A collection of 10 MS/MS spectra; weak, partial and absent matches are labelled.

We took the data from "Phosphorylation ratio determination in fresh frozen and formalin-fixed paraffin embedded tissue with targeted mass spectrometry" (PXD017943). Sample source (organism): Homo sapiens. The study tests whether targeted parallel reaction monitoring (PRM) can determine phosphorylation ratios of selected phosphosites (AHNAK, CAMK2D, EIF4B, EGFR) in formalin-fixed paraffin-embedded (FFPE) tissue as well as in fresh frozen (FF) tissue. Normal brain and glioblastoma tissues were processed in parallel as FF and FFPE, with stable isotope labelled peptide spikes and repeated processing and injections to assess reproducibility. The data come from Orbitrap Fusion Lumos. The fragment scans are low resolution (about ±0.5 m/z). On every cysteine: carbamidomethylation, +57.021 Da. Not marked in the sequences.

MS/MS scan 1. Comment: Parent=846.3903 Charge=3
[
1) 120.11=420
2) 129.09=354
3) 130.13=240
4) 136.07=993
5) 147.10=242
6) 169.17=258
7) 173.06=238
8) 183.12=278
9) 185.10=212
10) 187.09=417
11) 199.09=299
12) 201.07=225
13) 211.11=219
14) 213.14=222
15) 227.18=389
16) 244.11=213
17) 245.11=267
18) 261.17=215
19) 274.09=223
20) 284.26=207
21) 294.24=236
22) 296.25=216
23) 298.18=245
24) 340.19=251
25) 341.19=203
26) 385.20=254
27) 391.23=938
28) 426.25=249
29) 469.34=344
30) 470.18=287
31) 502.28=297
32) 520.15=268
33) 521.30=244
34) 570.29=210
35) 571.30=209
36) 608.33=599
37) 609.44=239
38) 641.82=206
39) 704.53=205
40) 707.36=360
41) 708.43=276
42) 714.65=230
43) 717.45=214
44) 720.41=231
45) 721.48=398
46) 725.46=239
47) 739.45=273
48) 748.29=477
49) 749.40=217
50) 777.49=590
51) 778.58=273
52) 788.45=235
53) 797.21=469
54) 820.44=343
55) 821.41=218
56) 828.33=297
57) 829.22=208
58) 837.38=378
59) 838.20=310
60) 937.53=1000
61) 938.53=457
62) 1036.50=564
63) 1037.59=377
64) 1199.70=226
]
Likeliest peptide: ISS[+79.9663]LDQLVEGESYVCGSIEPFK
Confidence: likely
Close rivals: IS[+79.9663]SLDQLVEGESYVCGSIEPFK, long shot
These differ only in where the modification sits.
Protein: Serine/threonine-protein kinase DCLK1 (DCLK1, O15075) | Location: 117-138 | Taxon: Homo sapiens
Fragment assignments under the best match:
imm. F	120.11
y(1)-H2O	129.09
imm. Y	136.07
y(1)	147.10
a(2)	173.06
b(2)-H2O	183.12
b(2)	201.07
y(2)	294.24
a(3)	340.19
y(3)	391.23
y(8)++	469.34
y(4)-H2O	502.28
y(4)	520.15
y(6)	720.41
b(7)-H3PO4	739.45
y(7)	777.49
y(7) iso1	778.58
b(7)	837.38
y(8)	937.53
y(8) iso1	938.53
y(9)	1036.50
y(9) iso1	1037.59
y(10)	1199.70

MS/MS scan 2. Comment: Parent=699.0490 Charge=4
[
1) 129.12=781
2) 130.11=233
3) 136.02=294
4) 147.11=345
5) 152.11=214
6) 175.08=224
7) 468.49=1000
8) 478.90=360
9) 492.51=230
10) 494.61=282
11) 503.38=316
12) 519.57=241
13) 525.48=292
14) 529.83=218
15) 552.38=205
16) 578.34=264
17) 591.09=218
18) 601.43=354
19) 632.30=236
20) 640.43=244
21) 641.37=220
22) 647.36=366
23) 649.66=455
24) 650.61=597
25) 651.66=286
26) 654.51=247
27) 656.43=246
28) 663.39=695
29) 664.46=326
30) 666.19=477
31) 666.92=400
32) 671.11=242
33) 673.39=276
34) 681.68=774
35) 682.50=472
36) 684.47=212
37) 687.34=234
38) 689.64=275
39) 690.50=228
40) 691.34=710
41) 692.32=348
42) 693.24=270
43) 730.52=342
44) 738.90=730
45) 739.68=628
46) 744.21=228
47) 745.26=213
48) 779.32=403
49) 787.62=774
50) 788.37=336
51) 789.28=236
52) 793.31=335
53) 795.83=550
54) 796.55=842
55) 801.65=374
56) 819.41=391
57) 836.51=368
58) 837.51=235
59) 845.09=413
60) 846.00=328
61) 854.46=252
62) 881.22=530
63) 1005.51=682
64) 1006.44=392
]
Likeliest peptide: no confident match

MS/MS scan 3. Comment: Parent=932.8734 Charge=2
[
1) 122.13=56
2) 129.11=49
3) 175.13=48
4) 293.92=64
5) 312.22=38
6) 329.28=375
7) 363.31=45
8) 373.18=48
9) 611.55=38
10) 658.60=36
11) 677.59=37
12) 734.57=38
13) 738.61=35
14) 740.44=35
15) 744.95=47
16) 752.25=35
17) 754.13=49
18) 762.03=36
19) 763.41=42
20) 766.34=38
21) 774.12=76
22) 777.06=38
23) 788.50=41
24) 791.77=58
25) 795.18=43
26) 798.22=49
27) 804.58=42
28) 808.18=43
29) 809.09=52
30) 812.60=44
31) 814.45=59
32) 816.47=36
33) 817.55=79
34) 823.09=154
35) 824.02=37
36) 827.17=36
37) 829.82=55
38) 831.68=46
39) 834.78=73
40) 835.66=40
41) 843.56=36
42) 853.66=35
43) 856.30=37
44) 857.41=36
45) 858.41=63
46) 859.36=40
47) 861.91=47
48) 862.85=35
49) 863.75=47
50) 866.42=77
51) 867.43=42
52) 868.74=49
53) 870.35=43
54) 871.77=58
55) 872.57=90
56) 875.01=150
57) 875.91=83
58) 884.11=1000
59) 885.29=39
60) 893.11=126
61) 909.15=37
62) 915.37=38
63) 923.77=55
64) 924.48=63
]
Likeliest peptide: none found

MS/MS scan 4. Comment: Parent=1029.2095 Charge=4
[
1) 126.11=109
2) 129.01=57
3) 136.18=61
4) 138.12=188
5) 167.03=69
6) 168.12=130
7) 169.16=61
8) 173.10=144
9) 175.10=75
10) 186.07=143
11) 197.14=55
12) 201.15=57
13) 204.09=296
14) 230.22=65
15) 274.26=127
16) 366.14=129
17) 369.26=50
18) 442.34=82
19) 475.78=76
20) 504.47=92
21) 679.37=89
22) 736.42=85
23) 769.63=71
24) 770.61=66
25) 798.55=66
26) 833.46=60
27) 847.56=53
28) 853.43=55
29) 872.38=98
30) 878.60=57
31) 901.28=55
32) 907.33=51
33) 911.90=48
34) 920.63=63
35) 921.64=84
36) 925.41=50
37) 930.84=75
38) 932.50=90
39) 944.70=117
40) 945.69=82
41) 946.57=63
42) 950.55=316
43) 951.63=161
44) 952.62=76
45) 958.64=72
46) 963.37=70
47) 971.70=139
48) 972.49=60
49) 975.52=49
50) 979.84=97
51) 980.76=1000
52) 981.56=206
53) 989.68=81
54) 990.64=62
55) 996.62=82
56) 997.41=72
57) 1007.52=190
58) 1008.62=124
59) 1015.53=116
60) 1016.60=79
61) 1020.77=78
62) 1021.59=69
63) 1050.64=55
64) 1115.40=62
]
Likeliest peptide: not identified

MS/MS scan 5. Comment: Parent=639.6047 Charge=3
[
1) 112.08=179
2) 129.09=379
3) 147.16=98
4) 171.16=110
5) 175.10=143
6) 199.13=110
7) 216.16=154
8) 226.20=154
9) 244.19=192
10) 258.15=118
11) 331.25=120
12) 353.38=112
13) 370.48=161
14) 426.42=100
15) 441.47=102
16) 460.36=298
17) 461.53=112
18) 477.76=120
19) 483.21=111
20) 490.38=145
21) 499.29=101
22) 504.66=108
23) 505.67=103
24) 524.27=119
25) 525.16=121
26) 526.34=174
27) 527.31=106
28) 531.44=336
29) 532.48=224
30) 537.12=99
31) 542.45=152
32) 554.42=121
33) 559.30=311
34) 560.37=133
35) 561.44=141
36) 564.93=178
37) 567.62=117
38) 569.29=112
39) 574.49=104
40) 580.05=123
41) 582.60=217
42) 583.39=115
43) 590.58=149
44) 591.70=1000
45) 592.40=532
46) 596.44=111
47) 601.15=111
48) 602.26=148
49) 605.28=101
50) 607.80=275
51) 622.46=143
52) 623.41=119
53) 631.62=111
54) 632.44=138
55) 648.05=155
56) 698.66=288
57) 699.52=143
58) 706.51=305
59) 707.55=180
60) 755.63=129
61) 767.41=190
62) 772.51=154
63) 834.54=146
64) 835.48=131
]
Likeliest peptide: EM[+15.9949]EREITRS[+79.9663]LFSS[+79.9663]R
Confidence: toss-up
Close rivals: EM[+15.9949]EREIT[+79.9663]RSLFSS[+79.9663]R, long shot; EM[+15.9949]EREITRSLFS[+79.9663]S[+79.9663]R, long shot; EM[+15.9949]EREITRS[+79.9663]LFS[+79.9663]SR, long shot
These differ only in where the modification sits.
Protein: Serine/threonine-protein kinase SMG1 (SMG1, Q96Q15) | Location: 2453-2466 | Taxon: Homo sapiens
Fragment assignments under the best match:
y(1)	175.10
y(2)-H3PO4	244.19
y(3)-H3PO4	331.25
b(8)++	531.44
b(10)-H3PO4++	622.46

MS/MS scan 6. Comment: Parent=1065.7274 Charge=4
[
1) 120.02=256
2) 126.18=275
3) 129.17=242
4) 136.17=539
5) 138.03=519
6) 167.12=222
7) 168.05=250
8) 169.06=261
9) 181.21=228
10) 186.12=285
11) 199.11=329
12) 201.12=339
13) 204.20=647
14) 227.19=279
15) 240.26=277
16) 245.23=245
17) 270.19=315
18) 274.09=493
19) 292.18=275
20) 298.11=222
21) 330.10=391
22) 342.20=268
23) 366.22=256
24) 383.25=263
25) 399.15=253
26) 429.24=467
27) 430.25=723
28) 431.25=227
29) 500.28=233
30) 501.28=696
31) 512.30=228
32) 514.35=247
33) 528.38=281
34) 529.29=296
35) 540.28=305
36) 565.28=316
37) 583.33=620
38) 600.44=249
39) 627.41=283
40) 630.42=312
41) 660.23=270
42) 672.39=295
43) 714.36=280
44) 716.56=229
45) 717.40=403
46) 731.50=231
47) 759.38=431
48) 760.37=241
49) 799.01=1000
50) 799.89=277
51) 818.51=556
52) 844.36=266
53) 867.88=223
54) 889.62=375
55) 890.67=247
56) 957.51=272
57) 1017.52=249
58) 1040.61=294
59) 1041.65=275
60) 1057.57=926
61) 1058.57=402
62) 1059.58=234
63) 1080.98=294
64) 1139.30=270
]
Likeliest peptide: unidentified

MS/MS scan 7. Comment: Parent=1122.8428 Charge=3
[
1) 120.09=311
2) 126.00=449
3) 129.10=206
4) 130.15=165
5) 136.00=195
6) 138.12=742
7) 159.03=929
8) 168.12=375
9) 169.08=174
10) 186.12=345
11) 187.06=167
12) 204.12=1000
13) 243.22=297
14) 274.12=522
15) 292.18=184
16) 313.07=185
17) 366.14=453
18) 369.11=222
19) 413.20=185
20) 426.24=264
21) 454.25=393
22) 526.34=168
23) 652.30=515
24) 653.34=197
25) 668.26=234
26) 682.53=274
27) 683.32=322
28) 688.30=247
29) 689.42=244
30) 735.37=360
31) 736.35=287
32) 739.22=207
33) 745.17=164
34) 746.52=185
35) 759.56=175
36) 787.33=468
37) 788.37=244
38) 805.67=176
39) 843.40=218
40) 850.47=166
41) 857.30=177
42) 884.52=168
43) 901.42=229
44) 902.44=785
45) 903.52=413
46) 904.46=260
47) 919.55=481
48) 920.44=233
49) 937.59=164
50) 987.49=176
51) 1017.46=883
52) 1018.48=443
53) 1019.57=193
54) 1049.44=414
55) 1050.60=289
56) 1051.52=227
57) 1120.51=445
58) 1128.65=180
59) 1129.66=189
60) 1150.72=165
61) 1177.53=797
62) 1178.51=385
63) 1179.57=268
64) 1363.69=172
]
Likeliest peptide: none found

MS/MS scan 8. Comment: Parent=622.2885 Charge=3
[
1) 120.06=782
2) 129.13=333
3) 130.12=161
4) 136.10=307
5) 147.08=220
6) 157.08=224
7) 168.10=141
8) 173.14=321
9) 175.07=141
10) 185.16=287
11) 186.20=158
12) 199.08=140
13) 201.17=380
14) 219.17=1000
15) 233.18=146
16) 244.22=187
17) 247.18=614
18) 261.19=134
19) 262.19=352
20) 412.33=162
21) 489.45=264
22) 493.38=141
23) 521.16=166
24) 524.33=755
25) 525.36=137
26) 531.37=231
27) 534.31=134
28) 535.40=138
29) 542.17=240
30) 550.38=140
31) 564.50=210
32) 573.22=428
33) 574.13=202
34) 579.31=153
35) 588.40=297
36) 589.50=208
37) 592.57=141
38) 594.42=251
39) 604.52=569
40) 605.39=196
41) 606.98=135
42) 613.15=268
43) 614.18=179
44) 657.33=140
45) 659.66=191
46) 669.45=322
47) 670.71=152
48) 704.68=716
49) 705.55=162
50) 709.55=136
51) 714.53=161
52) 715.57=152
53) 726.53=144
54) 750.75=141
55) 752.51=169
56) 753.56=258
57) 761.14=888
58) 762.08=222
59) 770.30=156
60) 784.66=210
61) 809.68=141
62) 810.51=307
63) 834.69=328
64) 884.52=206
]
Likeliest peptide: VFLAECYNLS[+79.9663]PTKDK
Confidence: near certain
Modifications: phosphorylation on S10 | Calculated mass: 1863.8478 Da | Precursor mass error: -2.2 ppm | Protein: NT-3 growth factor receptor (NTRK3, Q16288) | Location: 552-566 | Taxon: Homo sapiens
Fragment assignments:
imm. F	120.06
y(1)-H2O	129.13
imm. Y	136.10
y(1)	147.08
a(2)	219.17
y(2)-H2O	244.22
b(2)	247.18
y(2)	262.19
y(9)-H3PO4++	524.33
y(9)++	573.22
y(5)	588.40
y(10)-H3PO4++	604.52
y(6)-H3PO4	657.33
y(12)++ or b(13)-H3PO4++	753.56
y(13)-H3PO4++	761.14
y(14)-H3PO4++	834.69
y(8)-H3PO4	884.52

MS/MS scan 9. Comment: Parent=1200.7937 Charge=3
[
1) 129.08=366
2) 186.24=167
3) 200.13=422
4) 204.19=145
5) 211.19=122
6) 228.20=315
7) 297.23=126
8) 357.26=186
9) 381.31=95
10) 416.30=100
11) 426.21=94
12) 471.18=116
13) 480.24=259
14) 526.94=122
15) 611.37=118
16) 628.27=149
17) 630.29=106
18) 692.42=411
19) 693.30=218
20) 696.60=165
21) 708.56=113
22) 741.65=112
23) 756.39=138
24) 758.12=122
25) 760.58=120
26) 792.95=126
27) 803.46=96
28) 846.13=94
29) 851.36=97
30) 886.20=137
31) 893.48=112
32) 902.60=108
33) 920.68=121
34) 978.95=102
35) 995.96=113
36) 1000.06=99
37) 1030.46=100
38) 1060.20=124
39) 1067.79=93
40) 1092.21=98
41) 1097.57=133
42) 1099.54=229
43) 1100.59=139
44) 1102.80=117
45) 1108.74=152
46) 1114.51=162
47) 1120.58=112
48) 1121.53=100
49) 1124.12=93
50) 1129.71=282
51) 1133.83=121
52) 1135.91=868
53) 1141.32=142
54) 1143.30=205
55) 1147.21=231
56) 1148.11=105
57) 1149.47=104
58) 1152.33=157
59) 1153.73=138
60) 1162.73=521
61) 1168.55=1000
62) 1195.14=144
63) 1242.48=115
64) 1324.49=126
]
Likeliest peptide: NLESEGKPEDEGS[+79.9663]TEDEGKS[+79.9663]DEEEKPDM[+15.9949]EGK
Confidence: toss-up
Close rivals: NLESEGKPEDEGST[+79.9663]EDEGKS[+79.9663]DEEEKPDM[+15.9949]EGK, long shot; NLESEGKPEDEGS[+79.9663]T[+79.9663]EDEGKSDEEEKPDM[+15.9949]EGK, long shot
These differ only in where the modification sits.
Protein: Transcription elongation factor A protein-like 5 (TCEAL5, Q5H9L2) | Location: 17-47 | Taxon: Homo sapiens
Fragment assignments under the best match:
y(1)-H2O	129.08
a(2)	200.13
y(2)	204.19
b(2)-NH3	211.19
b(2)	228.20
b(3)	357.26
a(4)	416.30
b(4)-H2O	426.21
y(4)	480.24
b(6)	630.29
y(6)	692.42
y(6) iso1	693.30
y(13)-H3PO4++ or b(20)+++	760.58
y(7)-NH3	803.46
y(15)++	902.60
b(10)	1099.54
b(10) iso1	1100.59
y(19)-H2O++	1149.47
y(30)+++	1162.73
p-H3PO4+++	1168.55
p-H2O+++	1195.14

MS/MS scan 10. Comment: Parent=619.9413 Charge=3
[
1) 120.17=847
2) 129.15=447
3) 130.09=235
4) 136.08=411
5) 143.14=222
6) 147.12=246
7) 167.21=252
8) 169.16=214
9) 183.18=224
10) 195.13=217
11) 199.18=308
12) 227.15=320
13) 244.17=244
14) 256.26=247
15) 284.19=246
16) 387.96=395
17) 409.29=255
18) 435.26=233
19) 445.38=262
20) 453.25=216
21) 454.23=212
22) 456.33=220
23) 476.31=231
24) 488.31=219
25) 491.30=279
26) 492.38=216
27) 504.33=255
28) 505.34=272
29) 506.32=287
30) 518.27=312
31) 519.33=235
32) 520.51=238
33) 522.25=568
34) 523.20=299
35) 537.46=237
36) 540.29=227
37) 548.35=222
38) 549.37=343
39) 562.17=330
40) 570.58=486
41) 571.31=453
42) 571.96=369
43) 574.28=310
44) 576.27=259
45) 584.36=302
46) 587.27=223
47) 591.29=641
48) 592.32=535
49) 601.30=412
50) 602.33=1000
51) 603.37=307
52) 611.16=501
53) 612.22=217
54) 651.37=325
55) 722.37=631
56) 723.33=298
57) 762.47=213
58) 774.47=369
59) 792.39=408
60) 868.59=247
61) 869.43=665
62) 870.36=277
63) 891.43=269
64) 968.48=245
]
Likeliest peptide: none found